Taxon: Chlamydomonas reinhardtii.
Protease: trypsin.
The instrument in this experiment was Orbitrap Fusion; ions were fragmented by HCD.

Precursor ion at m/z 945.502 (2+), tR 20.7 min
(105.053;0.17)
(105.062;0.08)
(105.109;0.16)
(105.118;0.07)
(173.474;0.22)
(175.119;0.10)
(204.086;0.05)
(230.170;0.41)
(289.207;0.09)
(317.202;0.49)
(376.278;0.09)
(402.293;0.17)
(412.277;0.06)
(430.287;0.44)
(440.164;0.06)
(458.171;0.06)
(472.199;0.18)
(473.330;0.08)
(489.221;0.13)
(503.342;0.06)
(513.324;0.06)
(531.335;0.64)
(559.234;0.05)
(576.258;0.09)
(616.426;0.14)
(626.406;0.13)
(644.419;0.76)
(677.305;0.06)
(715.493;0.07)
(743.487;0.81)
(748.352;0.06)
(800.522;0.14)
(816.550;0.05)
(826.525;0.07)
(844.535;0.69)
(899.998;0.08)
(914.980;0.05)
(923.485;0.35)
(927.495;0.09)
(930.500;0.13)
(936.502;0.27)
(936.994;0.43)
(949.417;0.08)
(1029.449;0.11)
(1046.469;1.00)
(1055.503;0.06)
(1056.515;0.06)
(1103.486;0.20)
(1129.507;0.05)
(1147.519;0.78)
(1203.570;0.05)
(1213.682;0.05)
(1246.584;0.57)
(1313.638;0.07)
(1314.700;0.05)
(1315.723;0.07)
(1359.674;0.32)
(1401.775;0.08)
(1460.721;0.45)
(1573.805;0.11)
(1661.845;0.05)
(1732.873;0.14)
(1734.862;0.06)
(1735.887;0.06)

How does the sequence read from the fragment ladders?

The neutral mass of the precursor (m/z 945.502, 2+) is 1888.989 Da.

Here is the y series, read from the C-terminus and starting from water plus a proton (19.018):
y1 175.119: +156.101 = R
y(n) 489.221: +314.102 = a gap that this step does not resolve
y(n) 576.258: +87.037 = S
y(n) 677.305: +101.047 = T
y(n) 949.417: +272.112 = a gap that this step does not resolve
y(n) 1046.469: +97.052 = P
y(n) 1147.519: +101.050 = T
y(n) 1246.584: +99.065 = V
y(n) 1359.674: +113.090 = L/I
y(n) 1460.721: +101.047 = T
y(n) 1573.805: +113.084 = L/I
From the final y ion to the full peptide (MH+): 316.19 = S with the terminal +229.16

We read the b series from the N-terminus, starting from a proton (1.007):
b1 317.202: +316.195 = S with the terminal +229.16
b2 430.287: +113.085 = L/I
b3 531.335: +101.048 = T
b4 644.419: +113.084 = L/I
b5 743.487: +99.068 = V
b6 844.535: +101.048 = T
b(n) 1401.775: +557.240 = a gap that this step does not resolve

Reading, N- to C-terminus: [+229.1629]-SLTLVTP[272.112 Da]TS[314.102 Da]R (unresolved stretches are given as masses). L = Leu or Ile.

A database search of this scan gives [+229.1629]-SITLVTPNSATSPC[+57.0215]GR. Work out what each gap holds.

272.112 Da is NSA, whose residues add up to 272.112.
314.102 Da is PC[+57.0215]G, whose residues add up to 314.105.
Peptide mass: 1888.988 Da (calculated).

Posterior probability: 99%
Peak annotations: y(1) = 175.119; whole tag = 230.170; a(1) = 289.207; b(1) = 317.202; a(2) = 402.293; b(2)-18 = 412.277; b(2) = 430.287; y(4)-17 = 472.199; y(4) = 489.221; a(3) = 503.342; b(3)-18 = 513.324; b(3) = 531.335; y(5)-17 = 559.234; y(5) = 576.258; a(4) = 616.426; b(4)-18 = 626.406; b(4) = 644.419; y(6) = 677.305; a(5) = 715.493; b(5) = 743.487; b(6)-18 = 826.525; b(6) = 844.535; precursor-18^2+ = 936.502; precursor-17^2+ = 936.994; y(9) = 949.417; y(10)-17 = 1029.449; y(10) = 1046.469; y(11)-18 = 1129.507; y(11) = 1147.519; y(12) = 1246.584; y(13) = 1359.674; b(12) = 1401.775; y(14) = 1460.721; y(15) = 1573.805